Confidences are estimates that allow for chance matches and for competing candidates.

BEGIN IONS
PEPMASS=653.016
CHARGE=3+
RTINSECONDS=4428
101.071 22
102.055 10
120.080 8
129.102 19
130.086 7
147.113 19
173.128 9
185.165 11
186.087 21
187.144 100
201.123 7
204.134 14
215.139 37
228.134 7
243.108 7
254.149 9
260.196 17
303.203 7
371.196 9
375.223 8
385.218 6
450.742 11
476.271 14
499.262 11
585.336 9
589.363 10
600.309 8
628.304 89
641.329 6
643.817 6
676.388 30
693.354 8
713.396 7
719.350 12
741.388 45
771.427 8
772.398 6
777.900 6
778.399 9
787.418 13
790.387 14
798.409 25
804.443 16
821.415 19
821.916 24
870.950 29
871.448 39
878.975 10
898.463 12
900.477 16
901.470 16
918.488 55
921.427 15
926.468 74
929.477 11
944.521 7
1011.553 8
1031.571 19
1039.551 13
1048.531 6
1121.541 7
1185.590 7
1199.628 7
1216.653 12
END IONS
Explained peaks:
- 147.113: y1 +K
- 260.196: y2 +L
- 375.223: y3 +D
- 476.271: y4 +T
- 676.388: y6 +SL
- 804.443: y7 +Q
- 918.488: y8 +N
- 1031.571: y9 +I
- 1216.653: y11 +GQ
- 385.218: b3 +RID
- 499.262: b4 +N
- 628.304: b5 +E
- 741.388: b6 +I
- 371.196: b6++
- 798.409: b7 +G
- 926.468: b8 +Q
- 1039.551: b9 +I
- 641.329: b11++ +NQ
- 129.102: y1-H2O
- 130.086: y1-NH3
- 787.418: y7-NH3
- 900.477: y8-H2O
- 901.470: y8-NH3
- 450.742: y8-H2O++
- 1199.628: y11-NH3
- 778.399: y14-NH3++
- 600.309: a5
- 713.396: a6
- 1011.553: a9
- 173.128: internal-SL-CO
- 186.087: internal-GQ
- 187.144: internal-LT-CO
- 201.123: internal-SL
- 215.139: internal-LT
- 228.134: internal-IN
- 243.108: internal-NQ
- 101.071: imm. Q
- 102.055: imm. E
Call: RIDNEIGQINQSLTDLK (0.99)
Modified residues: none
Explained intensity: 72%
Cleavages seen: 13 of 16

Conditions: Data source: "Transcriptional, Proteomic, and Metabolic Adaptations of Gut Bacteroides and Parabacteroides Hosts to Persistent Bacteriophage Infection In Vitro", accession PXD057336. The proteins were cleaved with trypsin. These are HCD spectra acquired on Orbitrap Exploris 480.